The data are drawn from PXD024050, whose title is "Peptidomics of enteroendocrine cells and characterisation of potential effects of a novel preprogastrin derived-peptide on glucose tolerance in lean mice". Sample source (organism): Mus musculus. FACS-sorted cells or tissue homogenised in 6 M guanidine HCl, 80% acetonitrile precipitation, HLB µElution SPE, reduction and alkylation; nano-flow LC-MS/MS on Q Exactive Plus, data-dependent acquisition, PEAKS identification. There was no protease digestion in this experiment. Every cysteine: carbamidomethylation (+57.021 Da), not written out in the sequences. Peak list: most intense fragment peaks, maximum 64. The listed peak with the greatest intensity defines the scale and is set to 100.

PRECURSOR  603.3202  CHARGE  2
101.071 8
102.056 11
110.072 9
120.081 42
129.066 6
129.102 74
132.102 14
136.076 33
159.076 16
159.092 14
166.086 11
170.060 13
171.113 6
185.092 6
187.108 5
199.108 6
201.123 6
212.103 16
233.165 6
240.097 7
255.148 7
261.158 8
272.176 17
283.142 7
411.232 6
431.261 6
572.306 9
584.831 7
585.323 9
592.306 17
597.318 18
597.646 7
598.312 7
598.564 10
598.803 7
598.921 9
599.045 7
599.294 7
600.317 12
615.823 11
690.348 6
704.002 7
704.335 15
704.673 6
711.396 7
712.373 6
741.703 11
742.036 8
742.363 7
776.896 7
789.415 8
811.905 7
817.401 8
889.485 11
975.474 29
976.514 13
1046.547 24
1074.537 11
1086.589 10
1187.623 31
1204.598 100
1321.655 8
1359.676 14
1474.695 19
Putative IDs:
* ASASSTNLKDVL, 0.90
Calculated mass: 1204.6299 Da; Precursor mass error: -3.4 ppm; Intensity explained: 15%; Cleavages seen: 5 of 11; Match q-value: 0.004; Precursor neutral mass: 1204.626 Da
Peak labels: {"y1": 132.102, "y8": 889.485, "y9": 976.514, "b2": 159.076, "b10": 975.474, "b11": 1074.537, "b3-H2O": 212.103, "a11": 1046.547}